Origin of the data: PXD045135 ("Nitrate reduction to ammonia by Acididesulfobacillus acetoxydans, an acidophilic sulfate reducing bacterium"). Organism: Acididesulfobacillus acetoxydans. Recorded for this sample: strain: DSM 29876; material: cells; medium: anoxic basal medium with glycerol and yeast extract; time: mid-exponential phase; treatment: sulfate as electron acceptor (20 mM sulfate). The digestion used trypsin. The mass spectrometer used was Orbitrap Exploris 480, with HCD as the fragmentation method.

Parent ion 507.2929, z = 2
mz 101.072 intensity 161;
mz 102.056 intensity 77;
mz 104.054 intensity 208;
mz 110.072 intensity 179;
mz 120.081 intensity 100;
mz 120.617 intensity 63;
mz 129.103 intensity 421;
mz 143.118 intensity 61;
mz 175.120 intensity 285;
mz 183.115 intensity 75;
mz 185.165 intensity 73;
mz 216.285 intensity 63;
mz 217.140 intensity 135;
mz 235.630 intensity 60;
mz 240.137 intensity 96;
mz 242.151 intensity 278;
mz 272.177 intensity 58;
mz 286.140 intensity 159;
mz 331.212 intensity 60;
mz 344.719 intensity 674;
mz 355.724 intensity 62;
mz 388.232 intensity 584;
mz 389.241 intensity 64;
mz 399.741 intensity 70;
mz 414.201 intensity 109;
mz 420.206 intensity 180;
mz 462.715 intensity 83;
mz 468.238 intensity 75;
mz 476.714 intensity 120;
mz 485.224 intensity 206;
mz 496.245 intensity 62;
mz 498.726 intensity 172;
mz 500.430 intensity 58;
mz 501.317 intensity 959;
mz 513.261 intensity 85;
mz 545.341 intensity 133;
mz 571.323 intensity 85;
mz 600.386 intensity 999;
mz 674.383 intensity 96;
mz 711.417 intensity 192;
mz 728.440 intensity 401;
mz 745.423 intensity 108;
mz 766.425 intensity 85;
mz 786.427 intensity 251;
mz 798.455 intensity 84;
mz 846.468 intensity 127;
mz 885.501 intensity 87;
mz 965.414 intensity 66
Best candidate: GDLQVIGGVR
Est. probability: 99%
Molecular formula: C43H76N14O14 | Precursor mass error: +4.6 ppm | Backbone bonds with an ion: 6 of 9 | Protein match: Threonylcarbamoyl-AMP synthase (DEACI_0371, A0A8S0WL05) | Residues: 238-247 | Species: Acididesulfobacillus acetoxydans | Precursor neutral mass: 1012.571 Da | Residues whose order the peaks leave open: G1-L3, G8-V9
Peaks accounted for: 101.072 is Imm-Q, 175.120 is y1+, 242.151 is int. LQ, 286.140 is b3+, 331.212 is y3+, 388.232 is y4+, 414.201 is b4+, 496.245 is b5-NH3+, 501.317 is y5+, 600.386 is y6+, 711.417 is y7-NH3+, 728.440 is y7+